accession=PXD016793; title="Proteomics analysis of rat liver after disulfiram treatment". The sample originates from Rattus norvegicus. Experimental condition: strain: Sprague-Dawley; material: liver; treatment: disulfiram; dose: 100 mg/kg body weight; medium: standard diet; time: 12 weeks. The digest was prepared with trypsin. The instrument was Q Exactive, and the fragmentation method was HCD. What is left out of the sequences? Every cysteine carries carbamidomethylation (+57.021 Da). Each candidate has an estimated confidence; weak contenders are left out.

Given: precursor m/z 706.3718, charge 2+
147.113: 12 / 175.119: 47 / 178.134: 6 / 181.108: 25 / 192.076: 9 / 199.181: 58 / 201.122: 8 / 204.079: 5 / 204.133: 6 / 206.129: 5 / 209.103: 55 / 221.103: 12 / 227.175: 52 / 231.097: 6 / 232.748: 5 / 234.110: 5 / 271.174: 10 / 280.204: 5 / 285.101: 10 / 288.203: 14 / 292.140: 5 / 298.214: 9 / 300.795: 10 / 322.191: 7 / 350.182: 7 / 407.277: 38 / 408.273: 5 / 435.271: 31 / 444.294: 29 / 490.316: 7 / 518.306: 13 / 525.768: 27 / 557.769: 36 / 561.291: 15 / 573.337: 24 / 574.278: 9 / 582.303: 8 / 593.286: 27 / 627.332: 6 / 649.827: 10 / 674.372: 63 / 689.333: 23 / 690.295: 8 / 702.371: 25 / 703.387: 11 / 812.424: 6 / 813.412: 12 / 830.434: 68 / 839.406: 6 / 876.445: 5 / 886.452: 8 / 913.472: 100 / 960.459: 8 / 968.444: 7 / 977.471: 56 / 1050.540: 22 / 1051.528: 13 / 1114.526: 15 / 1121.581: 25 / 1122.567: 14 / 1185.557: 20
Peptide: LLAHM(+15.99)QEEGVIR
ID confidence: almost certain, 99%
Other contenders: none close
Molecular formula: C60H102N18O19S; Calculated mass: 1410.7289 Da; Mass error: +0.1 ppm; Share of listed intensity explained: 78%; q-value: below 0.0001; Protein: Phosphoenolpyruvate carboxykinase, cytosolic [GTP] (Pck1, P07379); Protein positions: 56-67; Taxon: Rattus norvegicus; Observed mass: 1410.729 Da; Order not fixed by the main ion series: G9-V10
Identified fragments: 175.119 = y1, 288.203 = y2, 444.294 = y4, 573.337 = y5, 702.371 = y6, 830.434 = y7, 977.471 = y8, 1114.526 = y9, 557.769 = y9++, 1185.557 = y10, 593.286 = y10++, 649.827 = y11++, 227.175 = b2, 298.214 = b3, 435.271 = b4, 582.303 = b5, 839.406 = b7, 968.444 = b8, 271.174 = y2-NH3, 812.424 = y7-H2O, 813.412 = y7-NH3, 913.472 = y8-CH4SO, 960.459 = y8-NH3, 525.768 = y9-CH4SO++, 561.291 = y10-CH4SO++, 280.204 = b3-H2O, 518.306 = b5-CH4SO, 199.181 = a2, 407.277 = a4, 674.372 = p-CH4SO++, 181.108 = internal-AH-CO, 209.103 = internal-AH, 285.101 = internal-HM(+15.99)